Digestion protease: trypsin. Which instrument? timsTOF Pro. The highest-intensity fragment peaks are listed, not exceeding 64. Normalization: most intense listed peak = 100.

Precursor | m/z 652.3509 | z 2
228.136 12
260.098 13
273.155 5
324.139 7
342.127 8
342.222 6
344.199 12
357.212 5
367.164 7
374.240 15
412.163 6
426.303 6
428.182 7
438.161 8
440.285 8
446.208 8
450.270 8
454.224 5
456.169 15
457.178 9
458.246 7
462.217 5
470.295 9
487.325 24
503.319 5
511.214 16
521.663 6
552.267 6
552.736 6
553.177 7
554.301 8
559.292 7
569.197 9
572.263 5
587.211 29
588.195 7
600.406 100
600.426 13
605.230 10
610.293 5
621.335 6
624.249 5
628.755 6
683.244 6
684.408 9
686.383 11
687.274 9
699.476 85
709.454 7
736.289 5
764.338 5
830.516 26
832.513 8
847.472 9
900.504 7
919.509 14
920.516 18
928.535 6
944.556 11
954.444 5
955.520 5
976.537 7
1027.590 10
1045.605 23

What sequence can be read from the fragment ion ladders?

With a charge of 2+, the precursor at m/z 652.3509 amounts to 1302.687 Da as a neutral molecule.

For the y series, read from the C-terminus and start from water plus a proton (19.018):
y(n) 374.240: +355.222 = a stretch of undetermined residues
y(n) 487.325: +113.085 = L/I
y(n) 600.406: +113.081 = L/I
y(n) 699.476: +99.070 = V
y(n) 830.516: +131.040 = M
y(n) 944.556: +114.040 = N
y(n) 1045.605: +101.049 = T
MH+ exceeds the last y ion by 258.09, corresponding to maybe E + E

Result: [gap 258.09]TNMVLL[gap 355.222], incomplete where a mass is shown. Each L may be isoleucine.

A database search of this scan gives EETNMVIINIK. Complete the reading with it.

EE weighs 258.085, for the gap of 258.09.
NIK weighs 355.222, for the gap of 355.222.
The whole peptide comes to 1302.685 Da, against 1302.687 measured.

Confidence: secure
Ions assigned: 228.136 int IN | 342.127 b3-H2O | 344.199 int MVI | 357.212 y3-NH3 | 374.240 y3 | 440.285 int VIIN | 446.208 int TNMV | 456.169 b4-H2O | 458.246 int NMVI | 470.295 y4-NH3 | 487.325 y4 | 587.211 b5-H2O | 588.195 b5-NH3 | 600.406 y5 | 605.230 b5 | 699.476 y6 | 830.516 y7 | 944.556 y8 | 1027.590 y9-H2O | 1045.605 y9